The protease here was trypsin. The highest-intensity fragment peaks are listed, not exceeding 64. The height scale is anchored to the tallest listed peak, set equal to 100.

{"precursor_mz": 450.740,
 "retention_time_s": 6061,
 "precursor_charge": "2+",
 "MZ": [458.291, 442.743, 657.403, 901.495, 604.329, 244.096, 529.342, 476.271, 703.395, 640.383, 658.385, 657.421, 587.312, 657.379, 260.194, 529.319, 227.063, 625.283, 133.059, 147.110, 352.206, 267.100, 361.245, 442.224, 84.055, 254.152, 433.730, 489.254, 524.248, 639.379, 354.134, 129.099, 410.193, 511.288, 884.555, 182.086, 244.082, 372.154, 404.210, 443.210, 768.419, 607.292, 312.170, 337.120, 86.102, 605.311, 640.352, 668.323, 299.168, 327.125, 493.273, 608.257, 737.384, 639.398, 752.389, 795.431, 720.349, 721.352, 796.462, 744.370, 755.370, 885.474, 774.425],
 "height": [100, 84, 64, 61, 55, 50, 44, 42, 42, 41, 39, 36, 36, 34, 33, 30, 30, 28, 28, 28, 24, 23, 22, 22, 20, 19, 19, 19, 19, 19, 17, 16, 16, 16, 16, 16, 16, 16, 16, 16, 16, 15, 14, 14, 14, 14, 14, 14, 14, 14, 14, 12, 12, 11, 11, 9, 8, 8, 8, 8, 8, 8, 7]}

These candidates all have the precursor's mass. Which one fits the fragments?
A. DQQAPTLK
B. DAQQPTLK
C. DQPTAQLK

Select A (DQQAPTLK). Matched b and y ion counts: 8 for A, 4 for B and 4 for C.

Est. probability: 0.99
Matched peaks:
147.110: y1
227.063: b2-NH3
244.096: b2
260.194: y2
354.134: b3-H2O
361.245: y3
372.154: b3
442.224: precursor-NH3++
458.291: y4
529.342: y5
639.379: y6-H2O
657.403: y6
768.419: y7-NH3